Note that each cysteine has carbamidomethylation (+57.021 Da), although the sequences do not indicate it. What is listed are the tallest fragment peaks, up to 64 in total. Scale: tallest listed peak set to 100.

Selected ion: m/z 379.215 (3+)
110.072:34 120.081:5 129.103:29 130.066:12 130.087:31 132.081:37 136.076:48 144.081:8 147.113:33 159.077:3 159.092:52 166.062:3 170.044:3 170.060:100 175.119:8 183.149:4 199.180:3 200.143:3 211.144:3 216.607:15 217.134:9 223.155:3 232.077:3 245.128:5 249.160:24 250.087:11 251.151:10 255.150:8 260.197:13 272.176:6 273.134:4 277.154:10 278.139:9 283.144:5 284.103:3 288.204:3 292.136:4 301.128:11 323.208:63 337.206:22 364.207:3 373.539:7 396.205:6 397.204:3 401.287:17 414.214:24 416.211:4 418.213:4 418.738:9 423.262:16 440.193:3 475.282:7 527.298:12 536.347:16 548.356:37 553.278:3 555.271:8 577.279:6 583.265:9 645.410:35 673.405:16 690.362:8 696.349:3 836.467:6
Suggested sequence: WLYHLYIK (confident)
PTMs: none | Molecular formula: C59H82N12O11 | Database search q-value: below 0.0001 | Protein match: Protein VAC14 homolog (VAC14, Q08AM6) | Measured neutral mass: 1134.623 Da
Identified fragments:
159.092,immonium W
136.076,immonium Y
110.072,immonium H
147.113,y1
130.087,y1-NH3
129.103,y1-H2O
414.214,internal LYH
337.206,y5++
673.405,y5
536.347,y4
423.262,y3
260.197,y2
527.298,internal LYHL
418.738,y6++
475.282,y7++
373.539,p-NH3+++
272.176,a2
836.467,y6
577.279,internal YHLY

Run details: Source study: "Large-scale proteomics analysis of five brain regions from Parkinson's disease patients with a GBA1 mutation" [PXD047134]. Sampled organism(s): Homo sapiens. Recorded for this sample: material: brain tissue; clinical group: idiopathic Parkinson's disease. Peptides were generated by digestion with trypsin. These are HCD spectra acquired on Q Exactive HF.